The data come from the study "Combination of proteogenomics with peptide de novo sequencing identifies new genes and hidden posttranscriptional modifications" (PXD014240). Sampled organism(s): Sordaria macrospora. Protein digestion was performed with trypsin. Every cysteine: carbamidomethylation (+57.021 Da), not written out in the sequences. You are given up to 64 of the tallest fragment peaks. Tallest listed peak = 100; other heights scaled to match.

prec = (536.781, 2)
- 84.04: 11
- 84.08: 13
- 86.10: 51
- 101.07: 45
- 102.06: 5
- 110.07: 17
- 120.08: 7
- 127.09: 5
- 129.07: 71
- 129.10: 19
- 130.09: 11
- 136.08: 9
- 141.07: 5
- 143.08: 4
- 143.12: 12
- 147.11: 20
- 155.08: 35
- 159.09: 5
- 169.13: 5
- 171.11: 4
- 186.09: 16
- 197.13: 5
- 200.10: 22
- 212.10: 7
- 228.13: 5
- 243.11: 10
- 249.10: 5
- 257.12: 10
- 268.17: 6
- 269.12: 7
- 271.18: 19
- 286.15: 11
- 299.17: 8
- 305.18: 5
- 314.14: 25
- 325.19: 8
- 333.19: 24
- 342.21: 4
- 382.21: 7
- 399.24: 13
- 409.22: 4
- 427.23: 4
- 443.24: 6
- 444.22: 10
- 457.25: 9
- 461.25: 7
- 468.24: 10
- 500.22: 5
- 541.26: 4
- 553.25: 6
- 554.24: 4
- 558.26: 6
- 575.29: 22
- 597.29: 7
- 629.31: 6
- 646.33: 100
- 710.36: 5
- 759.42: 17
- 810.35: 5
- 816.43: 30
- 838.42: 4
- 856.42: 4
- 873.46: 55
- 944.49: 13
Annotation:
mz,ion
147.11,y1
333.19,y2
461.25,y3
575.29,y4
646.33,y5
759.42,y6
816.43,y7
873.46,y8
944.49,y9
129.07,b2
200.10,b3
257.12,b4
314.14,b5
427.23,b6
129.10,y1-H2O
130.09,y1-NH3
443.24,y3-H2O
444.22,y3-NH3
558.26,y4-NH3
629.31,y5-NH3
856.42,y8-NH3
409.22,b6-H2O
101.07,a2
286.15,a5
399.24,a6
143.08,AA internal
143.12,GI-CO internal
171.11,GI internal
186.09,AN internal
228.13,GGI internal
243.11,NQ internal
299.17,IAN internal
84.04,immonium Q-NH3
84.08,immonium K-NH3
86.10,immonium L/I
159.09,immonium W
ID: GAAGGIANQWK (0.99)
Theoretical neutral mass: 1071.5461 Da | Cleavages seen: 9 of 10 | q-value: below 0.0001 | Protein's organism: Sordaria macrospora | Observed mass: 1071.547 Da | Residues the ladder does not order: G1-A2